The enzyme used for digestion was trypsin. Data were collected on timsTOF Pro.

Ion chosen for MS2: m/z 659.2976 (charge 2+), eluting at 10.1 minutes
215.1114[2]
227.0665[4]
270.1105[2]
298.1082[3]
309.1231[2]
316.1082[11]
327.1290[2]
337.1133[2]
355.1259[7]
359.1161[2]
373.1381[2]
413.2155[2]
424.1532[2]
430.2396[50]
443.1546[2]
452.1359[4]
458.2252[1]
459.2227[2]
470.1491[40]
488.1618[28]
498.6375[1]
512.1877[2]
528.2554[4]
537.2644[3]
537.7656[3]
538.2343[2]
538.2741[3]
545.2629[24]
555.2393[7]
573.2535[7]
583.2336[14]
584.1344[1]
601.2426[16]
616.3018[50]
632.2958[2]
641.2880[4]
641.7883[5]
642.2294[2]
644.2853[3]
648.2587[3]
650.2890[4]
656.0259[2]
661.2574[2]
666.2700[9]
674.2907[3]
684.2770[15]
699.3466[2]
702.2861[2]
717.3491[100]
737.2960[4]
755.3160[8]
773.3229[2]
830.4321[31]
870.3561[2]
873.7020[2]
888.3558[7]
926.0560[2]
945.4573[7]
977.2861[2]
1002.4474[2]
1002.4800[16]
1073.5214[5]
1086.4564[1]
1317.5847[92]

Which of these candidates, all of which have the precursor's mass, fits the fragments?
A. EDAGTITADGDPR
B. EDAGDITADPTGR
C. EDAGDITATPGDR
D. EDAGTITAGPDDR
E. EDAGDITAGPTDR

The peptide is EDAGDITADPTGR (B). Matches among the b and y ions: 6 for A, 17 for B, 14 for C, 6 for D and 14 for E.

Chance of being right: 99%
Annotation:
717.3491: y7
1317.5847: precursor
430.2396: y4
616.3018: y6
470.1491: b5-H2O
830.4321: y8
488.1618: b5
545.2629: y5
1002.4800: y10
601.2426: b6
684.2770: b7-H2O
583.2336: b6-H2O
316.1082: b3
755.3160: b8-H2O
888.3558: b9
945.4573: y9
355.1259: b4-H2O
1073.5214: y11
650.2890: precursor-H2O 2+
528.2554: y11-H2O 2+
227.0665: b2-H2O
537.7656: y11 2+ isotope
298.1082: b3-H2O
537.2644: y11 2+
773.3229: b8
702.2861: b7
699.3466: y7-H2O
373.1381: b4
215.1114: y2-NH3
870.3561: b9-H2O
359.1161: DAGD internal
413.2155: y4-NH3
1086.4564: b11